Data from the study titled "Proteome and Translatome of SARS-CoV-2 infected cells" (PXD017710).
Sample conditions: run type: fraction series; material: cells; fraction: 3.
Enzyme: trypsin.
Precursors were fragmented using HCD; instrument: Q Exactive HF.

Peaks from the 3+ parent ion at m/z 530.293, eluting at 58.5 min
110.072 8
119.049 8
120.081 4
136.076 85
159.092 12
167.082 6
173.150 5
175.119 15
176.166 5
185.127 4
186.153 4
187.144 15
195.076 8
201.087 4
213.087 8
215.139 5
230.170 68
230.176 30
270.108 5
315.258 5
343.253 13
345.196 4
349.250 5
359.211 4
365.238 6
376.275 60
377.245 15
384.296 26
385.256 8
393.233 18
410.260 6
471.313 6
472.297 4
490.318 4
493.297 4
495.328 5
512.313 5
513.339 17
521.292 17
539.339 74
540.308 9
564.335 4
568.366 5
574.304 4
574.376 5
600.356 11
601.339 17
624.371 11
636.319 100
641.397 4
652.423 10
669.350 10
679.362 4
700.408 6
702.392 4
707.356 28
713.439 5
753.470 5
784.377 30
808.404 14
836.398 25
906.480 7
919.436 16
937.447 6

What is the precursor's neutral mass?
The expression (m/z − 1.00728) × 3 evaluates to 1587.857 Da.

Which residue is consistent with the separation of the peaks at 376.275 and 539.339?
Between the peaks lies a gap of 163.064, matching tyrosine (Y), for which the residue mass is 163.063.

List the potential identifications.
[TMT6plex]-YQDAETLYK[TMT6plex]
Probability correct: 99%

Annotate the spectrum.
136.08 is immonium Y; 187.14 is int(TL-CO); 201.09 is int(AE); 215.14 is int(TL); 230.17 is intact tag; 365.24 is a1; 376.28 is y1; 393.23 is b1; 493.30 is a2; 521.29 is b2; 539.34 is y2; 636.32 is b3; 652.42 is y3; 679.36 is a4; 707.36 is b4; 753.47 is y4; 808.40 is a5; 836.40 is b5; 919.44 is b6-H2O; 937.45 is b6

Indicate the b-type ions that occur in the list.
b1, b2, b3, b4, b5 and b6.

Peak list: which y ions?
y1, y2, y3 and y4.